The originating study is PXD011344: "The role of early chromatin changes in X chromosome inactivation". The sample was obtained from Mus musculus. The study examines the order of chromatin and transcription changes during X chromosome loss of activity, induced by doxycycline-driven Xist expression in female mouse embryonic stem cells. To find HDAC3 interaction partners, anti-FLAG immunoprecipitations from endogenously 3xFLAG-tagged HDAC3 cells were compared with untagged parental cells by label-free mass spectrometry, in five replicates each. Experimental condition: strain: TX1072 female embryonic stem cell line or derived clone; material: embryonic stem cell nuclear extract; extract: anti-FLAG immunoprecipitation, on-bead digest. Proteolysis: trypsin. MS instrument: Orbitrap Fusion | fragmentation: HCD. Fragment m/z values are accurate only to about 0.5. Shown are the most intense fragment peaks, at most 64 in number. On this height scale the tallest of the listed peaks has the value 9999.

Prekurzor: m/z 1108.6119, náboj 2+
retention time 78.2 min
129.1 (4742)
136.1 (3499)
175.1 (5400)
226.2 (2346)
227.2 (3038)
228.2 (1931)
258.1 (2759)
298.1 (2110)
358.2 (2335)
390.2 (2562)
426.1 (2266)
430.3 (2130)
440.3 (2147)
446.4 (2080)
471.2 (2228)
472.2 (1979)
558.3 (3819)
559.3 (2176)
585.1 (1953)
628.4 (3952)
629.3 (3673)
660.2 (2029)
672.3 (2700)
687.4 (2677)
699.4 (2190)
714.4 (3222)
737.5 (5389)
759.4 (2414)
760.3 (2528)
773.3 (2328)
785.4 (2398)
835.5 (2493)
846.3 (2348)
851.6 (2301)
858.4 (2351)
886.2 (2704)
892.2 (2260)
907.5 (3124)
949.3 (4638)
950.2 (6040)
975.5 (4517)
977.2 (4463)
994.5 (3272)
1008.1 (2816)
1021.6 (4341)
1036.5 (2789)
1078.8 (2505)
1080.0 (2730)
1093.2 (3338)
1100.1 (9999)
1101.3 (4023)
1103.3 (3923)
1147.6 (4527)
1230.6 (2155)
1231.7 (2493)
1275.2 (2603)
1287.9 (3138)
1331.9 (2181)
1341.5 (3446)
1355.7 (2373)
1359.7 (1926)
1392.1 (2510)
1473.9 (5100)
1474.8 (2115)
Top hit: IIYIREQWANLEQLSAIR
Confidence in the match: 99%
Other contenders: none close
PTMs: none
Chemical formula: C101H162N28O28
Precursor error: -0.9 ppm
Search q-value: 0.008
Annotation: y1+ 175.1, b17++ 1021.6, y10++ 558.3, imm(Y) 136.1, b10+ 1287.9, b2+ 227.2, b14++ 886.2, y6+ 687.4, b3+ 390.2, y4+ 446.4